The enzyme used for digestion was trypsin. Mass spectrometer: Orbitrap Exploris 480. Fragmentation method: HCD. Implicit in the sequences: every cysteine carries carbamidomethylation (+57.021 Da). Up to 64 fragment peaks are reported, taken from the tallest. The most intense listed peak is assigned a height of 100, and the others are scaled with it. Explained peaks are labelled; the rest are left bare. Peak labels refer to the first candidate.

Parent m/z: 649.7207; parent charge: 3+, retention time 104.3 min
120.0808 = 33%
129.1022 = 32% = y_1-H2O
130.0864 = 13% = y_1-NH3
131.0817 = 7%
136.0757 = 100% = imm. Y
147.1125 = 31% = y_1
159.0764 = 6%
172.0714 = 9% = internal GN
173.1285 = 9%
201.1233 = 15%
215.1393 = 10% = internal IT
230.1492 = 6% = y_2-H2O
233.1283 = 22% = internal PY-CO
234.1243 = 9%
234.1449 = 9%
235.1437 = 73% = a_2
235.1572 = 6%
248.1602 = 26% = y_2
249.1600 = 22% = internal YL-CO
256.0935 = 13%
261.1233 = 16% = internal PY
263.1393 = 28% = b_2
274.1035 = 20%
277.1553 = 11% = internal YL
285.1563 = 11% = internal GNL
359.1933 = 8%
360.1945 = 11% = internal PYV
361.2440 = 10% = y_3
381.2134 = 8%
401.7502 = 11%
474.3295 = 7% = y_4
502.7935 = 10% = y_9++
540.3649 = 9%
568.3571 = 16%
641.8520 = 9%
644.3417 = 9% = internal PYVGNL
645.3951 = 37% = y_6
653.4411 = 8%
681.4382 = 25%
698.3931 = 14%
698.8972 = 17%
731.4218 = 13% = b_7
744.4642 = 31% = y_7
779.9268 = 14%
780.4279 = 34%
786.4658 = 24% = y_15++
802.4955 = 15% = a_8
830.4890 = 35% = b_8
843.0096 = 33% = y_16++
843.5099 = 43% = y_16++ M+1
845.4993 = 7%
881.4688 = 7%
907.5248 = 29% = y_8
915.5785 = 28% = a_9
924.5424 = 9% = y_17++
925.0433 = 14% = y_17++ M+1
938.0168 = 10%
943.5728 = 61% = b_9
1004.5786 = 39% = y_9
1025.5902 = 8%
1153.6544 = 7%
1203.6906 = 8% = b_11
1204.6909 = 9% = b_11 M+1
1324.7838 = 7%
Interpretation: VYLAARGVLPYVGNLITK
ID confidence: 99%
Molecular formula: C92H151N23O23
Monoisotopic mass: 1946.1353 Da
Precursor error: +2.5 ppm
Share of listed intensity explained: 72%
Backbone bonds with an ion: 13 of 17
Neutral mass: 1946.140 Da
Stretches of unproven order: A4-G7, G13-N14